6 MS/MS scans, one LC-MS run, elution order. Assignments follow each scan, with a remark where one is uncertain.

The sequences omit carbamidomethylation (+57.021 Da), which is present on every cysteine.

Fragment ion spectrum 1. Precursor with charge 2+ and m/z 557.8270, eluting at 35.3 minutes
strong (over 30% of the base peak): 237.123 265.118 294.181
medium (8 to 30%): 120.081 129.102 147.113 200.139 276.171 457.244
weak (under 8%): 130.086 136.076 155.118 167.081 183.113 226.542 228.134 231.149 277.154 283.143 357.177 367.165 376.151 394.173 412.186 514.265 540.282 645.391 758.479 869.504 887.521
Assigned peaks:
147.113: y1 +K
645.391: y6
758.479: y7 +I
887.521: y8 +E
228.134: b2 +NI
357.177: b3 +E
129.102: y1-H2O
130.086: y1-NH3
869.504: y8-H2O
200.139: a2
Possible sequences:
#1 NIEIADKIAK (0.90)
Modified residues: none
Formula: C49H87N13O16
Error: +0.1 ppm
Termini: one end was not made by the enzyme
Order taken from the database: N1-I2, A5-A9

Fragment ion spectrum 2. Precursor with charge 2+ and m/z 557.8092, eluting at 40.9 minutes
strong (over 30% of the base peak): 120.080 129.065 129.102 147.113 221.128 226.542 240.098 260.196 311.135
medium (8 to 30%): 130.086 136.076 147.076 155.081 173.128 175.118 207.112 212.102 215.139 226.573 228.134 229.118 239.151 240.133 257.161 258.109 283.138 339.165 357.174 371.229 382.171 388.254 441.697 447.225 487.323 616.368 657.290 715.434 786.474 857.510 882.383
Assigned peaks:
260.196: y2 +KL
388.254: y3 +Q
487.323: y4 +V
616.368: y5 +E
715.434: y6 +V
786.474: y7 +A
857.510: y8 +A
258.109: b2 +EQ
371.229: y3-NH3
240.098: b2-H2O
311.135: b3-H2O
382.171: b4-H2O
339.165: internal EVQ-H2O
357.174: internal EVQ
Possible sequences:
#1 EQAAVEVQKL (0.99)
Modified residues: none
Formula: C48H83N13O17
Error: +0.8 ppm
Termini: one end was not made by the enzyme
Order taken from the database: E1-Q2, K9-L10

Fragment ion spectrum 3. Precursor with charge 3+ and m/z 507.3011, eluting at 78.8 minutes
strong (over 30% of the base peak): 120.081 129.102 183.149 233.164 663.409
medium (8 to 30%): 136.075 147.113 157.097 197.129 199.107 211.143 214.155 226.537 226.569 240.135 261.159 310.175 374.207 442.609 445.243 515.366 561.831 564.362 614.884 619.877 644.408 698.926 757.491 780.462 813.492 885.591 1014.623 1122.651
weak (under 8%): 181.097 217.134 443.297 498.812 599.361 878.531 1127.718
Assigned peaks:
147.113: y1 +K
310.175: y2 +Y
878.531: y7
1122.651: y9 +PF
561.831: y9^2
157.097: b2 +GV
129.102: a2
120.081: immonium F
136.075: immonium Y
Possible sequences:
#1 GVQLPFLKEVVYK (0.85)
Modified residues: none
Formula: C74H118N16O18
Error: +0.3 ppm
Termini: one end was not made by the enzyme
Order taken from the database: G1-V2, Q3-L4, P5-F6, L7-V11

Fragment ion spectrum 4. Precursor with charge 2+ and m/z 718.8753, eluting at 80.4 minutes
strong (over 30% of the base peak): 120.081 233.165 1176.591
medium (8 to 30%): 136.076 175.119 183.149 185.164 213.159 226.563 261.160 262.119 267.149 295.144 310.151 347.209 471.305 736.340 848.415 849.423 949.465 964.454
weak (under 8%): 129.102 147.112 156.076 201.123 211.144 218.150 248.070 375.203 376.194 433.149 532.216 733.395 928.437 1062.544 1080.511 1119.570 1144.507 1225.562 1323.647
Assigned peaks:
147.112: y1 +K
218.150: y2 +A
733.395: y6
848.415: y7 +D
949.465: y8 +T
1062.544: y9 +I
1119.570: y10 +G
1176.591: y11 +G
1323.647: y12 +F
261.160: b2 +IF
375.203: b4 +GG
129.102: y1-H2O
201.123: y2-NH3
233.165: a2
347.209: a4
262.119: internal FGG
120.081: immonium F
Possible sequences:
#1 IFGGITDCLEIAK (0.99)
Modified residues: only the fixed ones
Formula: C64H105N15O20S
Error: -1.4 ppm
Termini: one end was not made by the enzyme
Order taken from the database: C8-I11

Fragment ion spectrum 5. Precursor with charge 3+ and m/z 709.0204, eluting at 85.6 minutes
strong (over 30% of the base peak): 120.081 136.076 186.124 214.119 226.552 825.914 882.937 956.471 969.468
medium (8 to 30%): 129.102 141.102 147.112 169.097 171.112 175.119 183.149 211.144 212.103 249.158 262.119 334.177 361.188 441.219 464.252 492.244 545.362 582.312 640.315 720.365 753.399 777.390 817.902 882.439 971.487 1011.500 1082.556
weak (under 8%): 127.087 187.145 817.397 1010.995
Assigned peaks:
175.119: y1 +R
582.312: y10^2
720.365: y12^2 +FE
777.390: y13^2 +N
825.914: y14^2 +P
882.937: y15^2 +N
956.471: y16^2 +F
214.119: b2 +NV
361.188: b3 +F
817.397: y14-NH3^2
186.124: a2
212.103: internal NP
262.119: internal FN
120.081: immonium F
817.902: y14-NH3^2 13C
Possible sequences:
#1 NVFNPNFEGFIEGDITRR (0.90)
Modified residues: none
Formula: C95H141N27O29
Error: +0.2 ppm
Termini: one end was not made by the enzyme
Order taken from the database: N1-V2, F7-E8, G9-R17

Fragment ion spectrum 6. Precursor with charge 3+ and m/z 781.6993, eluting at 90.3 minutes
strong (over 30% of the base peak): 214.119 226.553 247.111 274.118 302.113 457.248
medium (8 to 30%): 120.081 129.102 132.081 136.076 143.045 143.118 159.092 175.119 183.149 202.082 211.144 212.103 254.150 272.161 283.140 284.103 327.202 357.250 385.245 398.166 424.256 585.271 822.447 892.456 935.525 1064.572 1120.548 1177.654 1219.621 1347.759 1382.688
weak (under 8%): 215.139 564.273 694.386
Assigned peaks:
1120.548: y9
1219.621: y10 +V
1382.688: y11 +Y
302.113: b2 +DW
129.102: y1-H2O
284.103: b2-H2O
274.118: a2
283.140: internal PNA
398.166: internal DPNA
120.081: immonium F
136.076: immonium Y
159.092: immonium W
Possible sequences:
#1 DWVDPNAYYVPDFEKEIDK (0.60)

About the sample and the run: Species: Fervidobacterium pennivorans DSM 9078. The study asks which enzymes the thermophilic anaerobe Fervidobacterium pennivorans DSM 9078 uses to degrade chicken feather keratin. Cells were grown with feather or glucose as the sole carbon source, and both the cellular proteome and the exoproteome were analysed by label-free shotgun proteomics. Sample details: strain: DSM 9078; genome: CP003260. Digestion was done with trypsin. Spectrometer: Orbitrap Exploris 480.